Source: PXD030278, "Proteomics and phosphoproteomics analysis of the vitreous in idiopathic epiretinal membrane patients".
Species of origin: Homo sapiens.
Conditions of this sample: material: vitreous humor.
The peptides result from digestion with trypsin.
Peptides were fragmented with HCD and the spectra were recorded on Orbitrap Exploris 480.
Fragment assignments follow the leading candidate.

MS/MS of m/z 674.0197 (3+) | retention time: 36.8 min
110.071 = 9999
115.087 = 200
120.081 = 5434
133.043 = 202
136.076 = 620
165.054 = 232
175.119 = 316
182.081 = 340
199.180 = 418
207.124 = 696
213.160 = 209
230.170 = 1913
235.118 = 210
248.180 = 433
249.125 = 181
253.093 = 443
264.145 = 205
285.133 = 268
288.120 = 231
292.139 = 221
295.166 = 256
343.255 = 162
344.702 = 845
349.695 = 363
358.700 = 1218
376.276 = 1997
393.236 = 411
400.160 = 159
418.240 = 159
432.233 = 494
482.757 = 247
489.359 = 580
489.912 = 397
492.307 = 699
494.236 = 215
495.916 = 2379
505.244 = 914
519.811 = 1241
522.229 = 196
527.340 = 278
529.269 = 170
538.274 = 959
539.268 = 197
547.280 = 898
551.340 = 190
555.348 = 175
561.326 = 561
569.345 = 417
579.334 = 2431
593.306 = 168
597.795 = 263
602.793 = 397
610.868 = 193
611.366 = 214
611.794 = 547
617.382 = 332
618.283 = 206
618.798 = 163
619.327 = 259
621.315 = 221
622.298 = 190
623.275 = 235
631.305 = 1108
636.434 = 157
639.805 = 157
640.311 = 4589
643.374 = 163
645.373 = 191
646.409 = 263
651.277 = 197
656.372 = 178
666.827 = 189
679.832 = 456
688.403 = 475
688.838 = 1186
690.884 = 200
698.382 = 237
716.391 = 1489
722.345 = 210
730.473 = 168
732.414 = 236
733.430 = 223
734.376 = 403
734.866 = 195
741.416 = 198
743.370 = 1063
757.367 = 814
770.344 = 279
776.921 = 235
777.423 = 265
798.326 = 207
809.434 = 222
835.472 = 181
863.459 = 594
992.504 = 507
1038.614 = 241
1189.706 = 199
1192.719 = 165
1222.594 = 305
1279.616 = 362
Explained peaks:
| m/z | ion |
|---|---|
| 182.081 | y1 |
| 295.166 | y2 |
| 393.236 | b1 |
| 492.307 | b2 |
| 579.334 | b3 |
| 716.391 | b4 |
| 358.700 | b4²⁺ |
| 863.459 | b5 |
| 432.233 | b5²⁺ |
| 992.504 | b6 |
| 547.280 | b7²⁺ |
| 1222.594 | b8 |
| 1279.616 | b9 |
| 640.311 | b9²⁺ |
| 688.838 | b10²⁺ |
| 757.367 | b11²⁺ |
| 561.326 | b3-H2O |
| 698.382 | b4-H2O |
| 349.695 | b4-H2O²⁺ |
| 538.274 | b7-H2O²⁺ |
| 602.793 | b8-H2O²⁺ |
| 631.305 | b9-H2O²⁺ |
| 679.832 | b10-H2O²⁺ |
| 551.340 | a3 |
| 207.124 | int(PH-CO) |
| 213.160 | int(VL) |
| 235.118 | int(PH) |
| 285.133 | int(HF) |
| 288.120 | int(TEG) |
| 292.139 | int(GPH) |
| 110.071 | imm. H |
| 120.081 | imm. F |
| 136.076 | imm. Y |
| 230.170 | whole tag |
Putative IDs:
1. (tmt)-YVSHFETEGPHVLLY 99%
Elemental formula: C93[13C]4H139N20[15N]O26
Calculated monoisotopic mass: 2019.0305 Da
Precursor mass error: +3.4 ppm
Cleavages seen: 13 of 14
Precursor neutral mass: 2019.037 Da
Peptide ends: one end was not made by the enzyme
Stretches of unproven order: V12-L13